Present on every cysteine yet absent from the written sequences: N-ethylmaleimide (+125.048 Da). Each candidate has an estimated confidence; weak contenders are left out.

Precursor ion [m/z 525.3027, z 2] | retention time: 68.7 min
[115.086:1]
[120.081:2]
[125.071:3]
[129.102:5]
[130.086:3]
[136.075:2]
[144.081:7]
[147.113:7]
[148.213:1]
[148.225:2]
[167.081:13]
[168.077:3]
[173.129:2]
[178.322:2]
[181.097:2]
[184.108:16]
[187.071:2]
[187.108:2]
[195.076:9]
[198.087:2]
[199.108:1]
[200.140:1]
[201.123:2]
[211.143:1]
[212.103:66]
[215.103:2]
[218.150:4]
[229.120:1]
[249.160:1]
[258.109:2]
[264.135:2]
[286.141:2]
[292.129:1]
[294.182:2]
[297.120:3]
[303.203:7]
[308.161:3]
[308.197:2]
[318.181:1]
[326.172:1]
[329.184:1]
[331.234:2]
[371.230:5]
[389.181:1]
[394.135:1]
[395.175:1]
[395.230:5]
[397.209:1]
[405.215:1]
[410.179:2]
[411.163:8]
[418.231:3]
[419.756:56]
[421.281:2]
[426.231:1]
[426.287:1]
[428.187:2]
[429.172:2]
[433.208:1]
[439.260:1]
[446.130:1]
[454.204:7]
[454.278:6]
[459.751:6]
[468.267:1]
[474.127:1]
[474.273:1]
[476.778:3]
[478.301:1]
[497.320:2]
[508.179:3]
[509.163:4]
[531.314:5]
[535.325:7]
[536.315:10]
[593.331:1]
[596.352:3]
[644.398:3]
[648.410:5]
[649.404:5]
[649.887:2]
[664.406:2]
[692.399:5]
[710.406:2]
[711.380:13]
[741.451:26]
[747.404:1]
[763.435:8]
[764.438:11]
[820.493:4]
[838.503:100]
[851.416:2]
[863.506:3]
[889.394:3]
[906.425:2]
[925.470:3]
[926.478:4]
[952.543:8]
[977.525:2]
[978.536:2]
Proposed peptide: PNPPLLDGVK 99%
Elemental formula: C48H80N12O14 | Calculated monoisotopic mass: 1048.5917 Da | Precursor error: -0.8 ppm | Backbone bonds with an ion: 8 of 9 | Neutral mass: 1048.591 Da
Fragment assignments: {"y1 +K": 147.11, "y3 +GV": 303.20, "y4 +D": 418.23, "y5 +L": 531.31, "y6 +L": 644.40, "y7 +P": 741.45, "y7++": 371.23, "y8 +P": 838.50, "y8++": 419.76, "y9 +N": 952.54, "y9++": 476.78, "b2 +PN": 212.10, "b7": 747.40, "y1-H2O": 129.10, "y1-NH3": 130.09, "y8-H2O": 820.49, "y9-NH3++": 468.27, "b2-NH3": 195.08, "b3-NH3": 292.13, "b4-NH3": 389.18, "a2": 184.11, "int(LD-CO)": 201.12, "int(PL)": 211.14, "int(LD)": 229.12, "int(LDG)": 286.14, "int(PPL)": 308.20, "int(PPLL)": 421.28, "int(PPLLDG)": 593.33}

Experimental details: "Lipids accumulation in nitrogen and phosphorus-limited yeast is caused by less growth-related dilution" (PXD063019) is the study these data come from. Species in the dataset: Yarrowia lipolytica and Rhodotorula toruloides. Sample details: strain: IFO0880; material: cells; method: label-free data-dependent acquisition, Orbitrap Fusion Lumos. Peptides were produced with trypsin as the protease. Precursors were fragmented using HCD.